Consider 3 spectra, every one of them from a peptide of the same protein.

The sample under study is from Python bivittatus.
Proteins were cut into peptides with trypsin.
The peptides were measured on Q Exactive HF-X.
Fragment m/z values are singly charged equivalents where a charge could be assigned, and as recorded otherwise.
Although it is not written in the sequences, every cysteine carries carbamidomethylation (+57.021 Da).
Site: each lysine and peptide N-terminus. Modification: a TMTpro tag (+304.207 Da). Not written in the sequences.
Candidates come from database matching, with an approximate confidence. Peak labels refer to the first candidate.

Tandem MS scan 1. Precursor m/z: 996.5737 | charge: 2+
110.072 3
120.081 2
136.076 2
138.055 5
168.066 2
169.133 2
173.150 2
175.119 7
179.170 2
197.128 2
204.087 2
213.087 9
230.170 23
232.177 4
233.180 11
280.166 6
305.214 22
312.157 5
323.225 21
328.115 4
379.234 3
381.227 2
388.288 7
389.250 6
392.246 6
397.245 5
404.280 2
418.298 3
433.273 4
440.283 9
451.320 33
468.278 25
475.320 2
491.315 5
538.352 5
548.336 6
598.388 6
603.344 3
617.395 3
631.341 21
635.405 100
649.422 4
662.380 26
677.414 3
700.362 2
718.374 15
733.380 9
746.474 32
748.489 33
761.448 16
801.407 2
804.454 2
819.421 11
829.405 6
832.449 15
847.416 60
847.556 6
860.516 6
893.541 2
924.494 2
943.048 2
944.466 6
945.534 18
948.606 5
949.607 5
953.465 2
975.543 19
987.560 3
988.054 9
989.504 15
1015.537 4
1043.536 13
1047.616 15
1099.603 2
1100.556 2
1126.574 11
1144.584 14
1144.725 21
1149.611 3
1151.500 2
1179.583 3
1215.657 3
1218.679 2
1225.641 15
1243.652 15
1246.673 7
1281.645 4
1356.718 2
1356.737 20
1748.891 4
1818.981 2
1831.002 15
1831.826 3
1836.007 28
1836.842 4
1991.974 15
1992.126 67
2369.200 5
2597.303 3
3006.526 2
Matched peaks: {"451.320": "y1", "746.474": "y4", "305.214": "intact tag", "945.534": "b6", "832.449": "b5", "1047.616": "y7", "733.380": "b4", "988.054": "precursor-NH3²⁺", "1246.673": "b9", "649.422": "y3", "433.273": "b1", "120.081": "immonium F", "893.541": "y5", "1099.603": "b8", "1218.679": "a9", "804.454": "a5"}
Matches:
1. QNGEVLPGFPPTK [strong, 95%]
Probably co-isolated: YYSEPVTVLPSK (2+, m/z 996.07): y2 538.352, b2 631.341, y3 635.405, b3 718.374, y4 748.489, b4 847.416, y5 847.556, b5 944.466, y6 948.606, b6 1043.536, b7 1144.584, y8 1144.725, b8 1243.652, b9 1356.737

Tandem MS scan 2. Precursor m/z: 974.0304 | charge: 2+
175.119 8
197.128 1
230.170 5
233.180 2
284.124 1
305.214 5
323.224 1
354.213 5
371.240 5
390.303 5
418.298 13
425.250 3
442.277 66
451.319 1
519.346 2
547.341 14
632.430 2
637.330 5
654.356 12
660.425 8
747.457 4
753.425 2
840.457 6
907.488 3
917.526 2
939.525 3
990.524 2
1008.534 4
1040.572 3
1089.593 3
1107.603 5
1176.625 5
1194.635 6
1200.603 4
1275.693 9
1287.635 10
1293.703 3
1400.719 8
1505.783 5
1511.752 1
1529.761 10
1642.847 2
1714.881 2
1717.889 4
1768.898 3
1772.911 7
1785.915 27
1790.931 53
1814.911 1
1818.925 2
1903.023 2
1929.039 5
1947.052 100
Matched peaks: {"1947.052": "precursor", "442.277": "y4", "547.341": "b2", "418.298": "b1", "654.356": "y6", "1529.761": "y14", "1287.635": "y12", "1275.693": "b9-H2O", "1400.719": "y13", "660.425": "b3", "175.119": "y1", "1194.635": "b8", "840.457": "y8", "1505.783": "b11", "371.240": "y3", "390.303": "a1", "1107.603": "b7", "305.214": "intact tag", "1176.625": "b8-H2O", "354.213": "y3-NH3", "637.330": "y6-NH3", "1008.534": "b6", "747.457": "b4", "1200.603": "y11", "1040.572": "y10", "907.488": "b5", "425.250": "y4-NH3", "1293.703": "b9", "939.525": "y9", "1089.593": "b7-H2O", "753.425": "y7", "632.430": "a3", "519.346": "a2", "990.524": "b6-H2O", "1511.752": "y14-H2O", "284.124": "internal PDA", "197.128": "internal VP"}
Matches:
1. LELSCTVSVPDAPVR [very strong, 99%]

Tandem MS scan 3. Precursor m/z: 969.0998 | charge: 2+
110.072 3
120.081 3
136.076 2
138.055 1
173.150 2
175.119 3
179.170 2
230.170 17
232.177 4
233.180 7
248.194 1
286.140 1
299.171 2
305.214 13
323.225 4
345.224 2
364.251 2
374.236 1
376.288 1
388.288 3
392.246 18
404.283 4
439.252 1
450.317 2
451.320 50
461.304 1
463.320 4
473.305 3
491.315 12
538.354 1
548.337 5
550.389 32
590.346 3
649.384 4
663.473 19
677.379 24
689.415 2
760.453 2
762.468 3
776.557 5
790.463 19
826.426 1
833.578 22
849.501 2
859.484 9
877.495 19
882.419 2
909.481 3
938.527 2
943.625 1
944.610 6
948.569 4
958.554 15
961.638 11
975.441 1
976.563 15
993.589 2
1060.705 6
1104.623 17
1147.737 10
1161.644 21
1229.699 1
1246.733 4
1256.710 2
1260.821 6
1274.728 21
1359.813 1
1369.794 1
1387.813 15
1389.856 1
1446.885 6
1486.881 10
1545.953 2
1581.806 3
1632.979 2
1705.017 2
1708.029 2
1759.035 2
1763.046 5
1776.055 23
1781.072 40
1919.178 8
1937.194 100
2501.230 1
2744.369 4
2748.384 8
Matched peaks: {"1937.194": "precursor", "451.320": "y1", "550.389": "y2", "677.379": "b4", "833.578": "y5", "1274.728": "b10", "1161.644": "b9", "663.473": "y3", "877.495": "b6", "790.463": "b5", "392.246": "b1", "1104.623": "b8", "1387.813": "b11", "976.563": "b7", "958.554": "b7-H2O", "305.214": "intact tag", "491.315": "b2", "961.638": "y6", "1486.881": "b12", "1147.737": "y8", "859.484": "b6-H2O", "1060.705": "y7", "1260.821": "y9", "1446.885": "y11", "944.610": "y6-NH3", "776.557": "y4", "548.337": "b3", "1246.733": "a10", "649.384": "a4", "463.320": "a2", "948.569": "a7", "762.468": "a5", "473.305": "b2-H2O", "1545.953": "y12", "364.251": "a1", "849.501": "a6", "299.171": "internal QGL", "1256.710": "b10-H2O", "1369.794": "b11-H2O", "1359.813": "a11", "1389.856": "y10", "286.140": "internal VGE"}
Matches:
1. SVGELSVQGLIVK [very strong, 99%]

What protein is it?
Obscurin-like protein 1 (OBSL1, A0A9F2R4A6).